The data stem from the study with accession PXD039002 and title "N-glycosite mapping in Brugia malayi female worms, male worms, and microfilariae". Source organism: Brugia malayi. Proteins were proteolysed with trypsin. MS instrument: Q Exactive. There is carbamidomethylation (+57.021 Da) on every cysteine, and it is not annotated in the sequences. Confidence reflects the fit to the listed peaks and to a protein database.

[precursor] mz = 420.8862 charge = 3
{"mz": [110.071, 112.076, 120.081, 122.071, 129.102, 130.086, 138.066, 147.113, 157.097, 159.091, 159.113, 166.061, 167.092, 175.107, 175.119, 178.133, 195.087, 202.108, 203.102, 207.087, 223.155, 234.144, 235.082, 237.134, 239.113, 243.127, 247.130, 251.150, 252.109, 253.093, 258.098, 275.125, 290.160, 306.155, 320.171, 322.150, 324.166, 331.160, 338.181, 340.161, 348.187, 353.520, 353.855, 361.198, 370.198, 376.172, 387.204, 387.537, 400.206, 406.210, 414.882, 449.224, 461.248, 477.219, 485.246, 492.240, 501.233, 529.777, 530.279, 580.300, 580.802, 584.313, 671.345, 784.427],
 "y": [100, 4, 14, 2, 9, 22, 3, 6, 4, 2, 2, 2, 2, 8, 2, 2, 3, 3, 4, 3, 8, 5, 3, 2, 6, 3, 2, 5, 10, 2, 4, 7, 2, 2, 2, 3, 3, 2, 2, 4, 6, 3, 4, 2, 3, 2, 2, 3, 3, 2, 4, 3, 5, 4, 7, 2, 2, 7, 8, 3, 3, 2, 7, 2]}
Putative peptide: TTHHISVHNSK (confident)
Modifications: none
Chemical formula: C53H85N19O17
Monoisotopic mass: 1259.6371 Da
Precursor error: -0.2 ppm
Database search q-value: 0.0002
Observed mass: 1259.637 Da
Peaks accounted for: imm. H = 110.071; y1-NH3 = 130.086; int(HN) = 252.109; y1-H2O = 129.102; a2 = 175.107; int(HI-CO) = 223.155; y9++ isotope = 530.279; y4 = 485.246; y9++ = 529.777; int(HH) = 275.125; y6 = 671.345; y3 = 348.187; b4++ = 239.113; y1 = 147.113; int(HI) = 251.150; y8++ = 461.248; y2 = 234.144; b4 = 477.219; y9+++ isotope = 353.855; b3 = 340.161; b2 = 203.102; p-H2O+++ = 414.882; y4++ = 243.127; y9+++ = 353.520; b3-H2O = 322.150; int(SVH) = 324.166; y10++ isotope = 580.802; a4 = 449.224; y10++ = 580.300; y10+++ isotope = 387.537; y3-NH3 = 331.160; y7 = 784.427; int(HH-CO) = 247.130; y5 = 584.313; int(SVH-H2O) = 306.155; y10+++ = 387.204; int(THH) = 376.172; int(HIS) = 338.181; int(VH) = 237.134; int(HIS-H2O) = 320.171